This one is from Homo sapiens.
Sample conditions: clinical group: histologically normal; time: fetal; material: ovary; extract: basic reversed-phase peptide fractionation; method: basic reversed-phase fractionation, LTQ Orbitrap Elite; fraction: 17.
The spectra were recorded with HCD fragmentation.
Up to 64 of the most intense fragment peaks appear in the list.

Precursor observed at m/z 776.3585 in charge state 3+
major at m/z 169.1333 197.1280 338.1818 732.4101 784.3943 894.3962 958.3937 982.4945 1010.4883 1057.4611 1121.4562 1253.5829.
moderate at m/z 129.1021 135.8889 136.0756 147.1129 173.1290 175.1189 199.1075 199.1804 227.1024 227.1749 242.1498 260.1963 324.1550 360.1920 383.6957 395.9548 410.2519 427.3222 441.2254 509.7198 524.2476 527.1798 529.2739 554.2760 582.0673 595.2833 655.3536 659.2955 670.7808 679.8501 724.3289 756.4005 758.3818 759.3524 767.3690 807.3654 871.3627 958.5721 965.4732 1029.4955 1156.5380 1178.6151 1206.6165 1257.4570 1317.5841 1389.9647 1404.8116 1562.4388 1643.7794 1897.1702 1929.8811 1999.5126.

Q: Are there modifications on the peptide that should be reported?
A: Yes. Modification list: oxidation on M15.

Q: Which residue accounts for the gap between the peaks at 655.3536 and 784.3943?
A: The two peaks differ by 129.0407; this matches glutamate (E), residue mass 129.0426.

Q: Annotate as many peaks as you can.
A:
175.1189 y1 +R
338.1818 y2 +Y
524.2476 y4 +AD
595.2833 y5 +A
724.3289 y6 +E
871.3627 y7 +M[+15.9949]
958.3937 y8 +S
1121.4562 y9 +Y
1317.5841 y11 +PV
659.2955 y11++
410.2519 b4
655.3536 b7 +SGT
784.3943 b8 +E
441.2254 b9++ +P
1010.4883 b10 +E
554.2760 b11++ +P
1206.6165 b12 +V
807.3654 y7-CH4SO
894.3962 y8-CH4SO
1057.4611 y9-CH4SO
1253.5829 y11-CH4SO
767.3690 b8-NH3
383.6957 b8-H2O++
756.4005 a8
982.4945 a10
1178.6151 a12
169.1333 int. PV-CO
197.1280 int. PV
199.1075 int. EP-CO
227.1024 int. EP
324.1550 int. PEP
360.1920 int. PVY
527.1798 int. YSM[+15.9949]E
136.0756 Imm-Y

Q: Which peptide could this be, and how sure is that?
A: RGPVSGTEPEPVYSM[+15.9949]EAADYR - secure

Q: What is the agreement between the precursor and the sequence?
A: From the calculated m/z, 776.3585, an error of 0.0 ppm follows.

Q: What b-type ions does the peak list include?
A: b4, b7, b8, b9, b10, b11 and b12.

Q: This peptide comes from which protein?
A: Src substrate cortactin (CTTN, Q14247), residues 434 to 454.